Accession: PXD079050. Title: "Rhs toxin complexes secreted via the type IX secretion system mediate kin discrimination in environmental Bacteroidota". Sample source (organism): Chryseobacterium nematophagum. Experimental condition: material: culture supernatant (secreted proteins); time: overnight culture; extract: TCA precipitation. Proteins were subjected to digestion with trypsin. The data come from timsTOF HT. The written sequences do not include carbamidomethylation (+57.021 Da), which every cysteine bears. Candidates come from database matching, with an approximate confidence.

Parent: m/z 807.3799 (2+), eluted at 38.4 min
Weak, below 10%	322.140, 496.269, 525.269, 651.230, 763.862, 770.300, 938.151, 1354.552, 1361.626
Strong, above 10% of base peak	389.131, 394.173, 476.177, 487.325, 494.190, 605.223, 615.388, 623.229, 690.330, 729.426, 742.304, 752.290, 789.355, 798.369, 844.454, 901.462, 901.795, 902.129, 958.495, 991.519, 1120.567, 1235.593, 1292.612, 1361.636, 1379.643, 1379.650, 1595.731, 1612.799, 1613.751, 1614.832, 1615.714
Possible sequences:
- SFSGDEFDNQNLIK [99%]
Molecular formula: C70H104N18O26 | Calculated monoisotopic mass: 1612.7369 Da | Mass error: +5.2 ppm | Bonds covered: 11 of 13 | Neutral mass: 1612.745 Da | Residues whose order the peaks leave open: N11-L12, I13-K14
Peak assignments: p 1613.75, y7 844.45, y8 991.52, y12 1379.64, y11 1292.61, p-H2O^2 798.37, y9 1120.57, y12^2 690.33, y6 729.43, y4 487.33, y10 1235.59, y12-H2O 1361.64, b6 623.23, b6-H2O 605.22, internal SGDE 389.13, b5 494.19, a7 742.30, b5-H2O 476.18, b7-H2O 752.29, y5 615.39, y13^2 763.86, b7 770.30, y8^2 496.27, b12 1354.55, b3 322.14